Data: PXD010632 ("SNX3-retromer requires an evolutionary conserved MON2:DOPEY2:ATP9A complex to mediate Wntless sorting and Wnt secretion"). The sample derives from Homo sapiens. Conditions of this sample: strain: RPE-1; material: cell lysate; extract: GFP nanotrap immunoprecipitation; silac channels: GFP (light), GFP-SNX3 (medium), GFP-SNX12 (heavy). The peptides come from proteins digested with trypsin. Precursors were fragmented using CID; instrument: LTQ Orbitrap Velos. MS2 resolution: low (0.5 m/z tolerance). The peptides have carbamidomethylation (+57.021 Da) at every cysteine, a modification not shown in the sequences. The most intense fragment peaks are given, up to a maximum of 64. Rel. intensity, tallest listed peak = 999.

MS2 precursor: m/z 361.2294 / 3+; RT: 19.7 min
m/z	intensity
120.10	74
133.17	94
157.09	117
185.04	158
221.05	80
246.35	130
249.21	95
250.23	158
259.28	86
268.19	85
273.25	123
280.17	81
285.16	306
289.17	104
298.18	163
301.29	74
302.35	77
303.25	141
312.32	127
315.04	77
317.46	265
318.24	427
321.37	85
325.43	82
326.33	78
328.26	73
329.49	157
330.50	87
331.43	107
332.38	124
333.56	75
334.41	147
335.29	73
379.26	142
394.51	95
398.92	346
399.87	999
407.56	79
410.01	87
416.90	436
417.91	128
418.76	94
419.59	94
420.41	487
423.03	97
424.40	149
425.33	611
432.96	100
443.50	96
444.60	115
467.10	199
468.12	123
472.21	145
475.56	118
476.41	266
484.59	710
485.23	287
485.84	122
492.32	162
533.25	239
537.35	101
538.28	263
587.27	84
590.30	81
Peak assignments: 250.23 -> y2 | 379.26 -> y3 | 492.32 -> y4 | 484.59 -> y8++ | 246.35 -> b2 | 590.30 -> b5 | 416.90 -> b7++ | 302.35 -> y5-H2O++
First choice: IK(+4.03)SQELEVK(+4.03) (high)
Molecular formula: C47H76[2H]8N12O16; Mass error: +3.1 ppm; Backbone bonds with an ion: 5 of 8; Source protein: Cytoplasmic dynein 1 heavy chain 1 (DYNC1H1, Q14204); Residues: 3224-3232